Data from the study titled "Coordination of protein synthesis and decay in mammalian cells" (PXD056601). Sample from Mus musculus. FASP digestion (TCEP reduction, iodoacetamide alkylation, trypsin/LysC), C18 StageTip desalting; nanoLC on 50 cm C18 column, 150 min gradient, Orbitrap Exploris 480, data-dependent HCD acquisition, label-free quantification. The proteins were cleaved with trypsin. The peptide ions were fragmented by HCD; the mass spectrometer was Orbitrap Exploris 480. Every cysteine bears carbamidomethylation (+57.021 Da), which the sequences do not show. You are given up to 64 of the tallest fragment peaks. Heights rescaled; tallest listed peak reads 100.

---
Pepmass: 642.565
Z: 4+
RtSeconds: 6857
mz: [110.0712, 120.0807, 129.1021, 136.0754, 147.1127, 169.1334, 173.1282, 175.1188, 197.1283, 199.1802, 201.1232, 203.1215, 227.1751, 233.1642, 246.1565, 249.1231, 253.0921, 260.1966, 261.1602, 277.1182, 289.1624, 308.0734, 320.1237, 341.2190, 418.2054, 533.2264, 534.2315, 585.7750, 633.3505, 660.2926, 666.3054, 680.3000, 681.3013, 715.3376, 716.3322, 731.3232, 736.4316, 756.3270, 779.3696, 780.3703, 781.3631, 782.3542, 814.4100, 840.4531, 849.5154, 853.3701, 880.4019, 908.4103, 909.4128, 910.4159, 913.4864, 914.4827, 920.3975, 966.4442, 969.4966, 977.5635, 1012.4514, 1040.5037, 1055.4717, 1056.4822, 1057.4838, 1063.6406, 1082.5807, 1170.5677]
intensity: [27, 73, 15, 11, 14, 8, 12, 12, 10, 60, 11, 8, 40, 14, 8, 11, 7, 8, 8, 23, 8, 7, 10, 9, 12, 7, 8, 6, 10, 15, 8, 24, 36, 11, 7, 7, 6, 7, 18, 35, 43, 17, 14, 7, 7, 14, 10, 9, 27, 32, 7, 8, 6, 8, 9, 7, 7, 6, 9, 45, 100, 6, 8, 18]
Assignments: 110.0712 immonium H, 120.0807 immonium F, 136.0754 immonium Y, 175.1188 y1+, 246.1565 y2+, 660.2926 y6+, 731.3232 y7+, 756.3270 b6+, 853.3701 b7+
Leading candidate: FNDEHIPDSPYLVPVIAPSDDAR, 0.90
Mods: none
Elemental formula: C115H171N29O38
Share of listed intensity explained: 17%
Cleavages seen: 6 of 22
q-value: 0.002
Species: Mus musculus
Observed mass: 2566.231 Da
Order not shown by the fragments: F1-I6, D8-I16, P18-D21
Probably mixed in: ILFEVFDENR, charge 2, m/z 641.33; its peaks: 227.1751 b2+, 289.1624 y2+, 418.2054 y3+, 533.2264 y4+, 680.3000 y5+, 779.3696 y6+, 908.4103 y7+, 1055.4717 y8+